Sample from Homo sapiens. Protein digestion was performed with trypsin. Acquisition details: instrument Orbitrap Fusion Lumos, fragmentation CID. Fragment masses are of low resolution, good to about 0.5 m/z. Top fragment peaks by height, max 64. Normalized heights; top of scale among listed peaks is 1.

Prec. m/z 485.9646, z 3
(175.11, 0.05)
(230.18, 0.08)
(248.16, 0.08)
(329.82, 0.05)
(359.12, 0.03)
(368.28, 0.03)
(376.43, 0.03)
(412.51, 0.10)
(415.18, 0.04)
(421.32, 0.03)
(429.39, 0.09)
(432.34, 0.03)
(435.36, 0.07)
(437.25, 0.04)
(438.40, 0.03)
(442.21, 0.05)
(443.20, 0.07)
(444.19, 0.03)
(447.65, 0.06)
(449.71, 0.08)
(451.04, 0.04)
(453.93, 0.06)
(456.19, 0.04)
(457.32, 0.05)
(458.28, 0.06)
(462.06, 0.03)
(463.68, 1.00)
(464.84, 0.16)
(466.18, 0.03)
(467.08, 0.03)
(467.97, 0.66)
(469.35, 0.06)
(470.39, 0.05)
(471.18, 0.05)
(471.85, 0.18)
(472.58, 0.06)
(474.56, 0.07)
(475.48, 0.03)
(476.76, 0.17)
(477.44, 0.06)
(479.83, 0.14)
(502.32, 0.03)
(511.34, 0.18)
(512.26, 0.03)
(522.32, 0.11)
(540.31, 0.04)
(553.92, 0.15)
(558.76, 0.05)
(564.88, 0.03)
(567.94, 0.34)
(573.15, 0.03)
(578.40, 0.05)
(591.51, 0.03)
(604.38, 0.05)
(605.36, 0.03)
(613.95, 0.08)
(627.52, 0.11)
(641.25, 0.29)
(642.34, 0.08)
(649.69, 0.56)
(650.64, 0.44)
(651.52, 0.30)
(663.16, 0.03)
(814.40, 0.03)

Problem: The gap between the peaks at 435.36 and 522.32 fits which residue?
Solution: The residue matching the gap of 86.96 is serine (S), residue mass 87.03.

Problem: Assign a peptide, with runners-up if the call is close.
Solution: (+229.16)-AK(+229.16)FESLFR
Posterior probability: 0.99

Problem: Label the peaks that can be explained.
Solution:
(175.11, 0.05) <y1>
(230.18, 0.08) <unknown>
(248.16, 0.08) <unknown>
(329.82, 0.05) <unknown>
(359.12, 0.03) <unknown>
(368.28, 0.03) <unknown>
(376.43, 0.03) <unknown>
(412.51, 0.10) <unknown>
(415.18, 0.04) <unknown>
(421.32, 0.03) <unknown>
(429.39, 0.09) <unknown>
(432.34, 0.03) <unknown>
(435.36, 0.07) <y3>
(437.25, 0.04) <unknown>
(438.40, 0.03) <unknown>
(442.21, 0.05) <unknown>
(443.20, 0.07) <unknown>
(444.19, 0.03) <unknown>
(447.65, 0.06) <unknown>
(449.71, 0.08) <unknown>
(451.04, 0.04) <unknown>
(453.93, 0.06) <unknown>
(456.19, 0.04) <unknown>
(457.32, 0.05) <unknown>
(458.28, 0.06) <unknown>
(462.06, 0.03) <unknown>
(463.68, 1.00) <unknown>
(464.84, 0.16) <unknown>
(466.18, 0.03) <unknown>
(467.08, 0.03) <unknown>
(467.97, 0.66) <b4(2+)>
(469.35, 0.06) <unknown>
(470.39, 0.05) <unknown>
(471.18, 0.05) <unknown>
(471.85, 0.18) <unknown>
(472.58, 0.06) <unknown>
(474.56, 0.07) <unknown>
(475.48, 0.03) <unknown>
(476.76, 0.17) <unknown>
(477.44, 0.06) <unknown>
(479.83, 0.14) <unknown>
(502.32, 0.03) <unknown>
(511.34, 0.18) <b5(2+)>
(512.26, 0.03) <unknown>
(522.32, 0.11) <y4>
(540.31, 0.04) <unknown>
(553.92, 0.15) <unknown>
(558.76, 0.05) <unknown>
(564.88, 0.03) <unknown>
(567.94, 0.34) <b6(2+)>
(573.15, 0.03) <unknown>
(578.40, 0.05) <y7(2+)>
(591.51, 0.03) <unknown>
(604.38, 0.05) <unknown>
(605.36, 0.03) <unknown>
(613.95, 0.08) <unknown>
(627.52, 0.11) <unknown>
(641.25, 0.29) <unknown>
(642.34, 0.08) <unknown>
(649.69, 0.56) <unknown>
(650.64, 0.44) <unknown>
(651.52, 0.30) <unknown>
(663.16, 0.03) <unknown>
(814.40, 0.03) <unknown>

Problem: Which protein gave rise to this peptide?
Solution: Calcipressin-1 (RCAN1, P53805), residues 85 to 92.

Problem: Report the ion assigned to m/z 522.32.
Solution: m/z 522.32 is assigned as y4, that is, the last 4 residues (SLFR), charge 1+.